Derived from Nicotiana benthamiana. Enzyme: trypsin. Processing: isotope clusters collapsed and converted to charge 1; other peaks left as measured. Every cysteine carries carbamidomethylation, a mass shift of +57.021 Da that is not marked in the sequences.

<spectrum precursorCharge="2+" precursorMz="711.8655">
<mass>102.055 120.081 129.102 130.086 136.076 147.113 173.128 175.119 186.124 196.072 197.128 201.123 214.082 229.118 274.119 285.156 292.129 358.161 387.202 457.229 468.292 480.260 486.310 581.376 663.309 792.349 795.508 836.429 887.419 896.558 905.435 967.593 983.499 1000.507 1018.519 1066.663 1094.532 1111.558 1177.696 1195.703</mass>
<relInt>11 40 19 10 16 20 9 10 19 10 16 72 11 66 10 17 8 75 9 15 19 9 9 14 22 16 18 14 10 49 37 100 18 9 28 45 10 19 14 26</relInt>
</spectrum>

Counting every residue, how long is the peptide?
12 residues in total.

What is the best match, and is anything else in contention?
GFSIIIEPFDER
Estimated confidence: 0.99

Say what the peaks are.
102.06: Imm-E | 120.08: Imm-F | 175.12: y1 | 274.12: b3-H2O | 292.13: b3 | 387.20: b4-H2O | 663.31: y5 | 792.35: y6 | 887.42: y7-H2O | 905.44: y7 | 1000.51: y8-H2O | 1018.52: y8

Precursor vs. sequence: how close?
Since the calculated m/z is 711.8668, the error works out to -1.8 ppm.

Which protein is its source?
DNA 5'-3' helicase (LOC104235241, A0A1U7XJY7, Nicotiana sylvestris), residues 413 to 424; the same sequence is also encoded elsewhere (other genes: 1).

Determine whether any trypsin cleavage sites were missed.
None present.

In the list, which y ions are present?
y1, y5, y6, y7 and y8.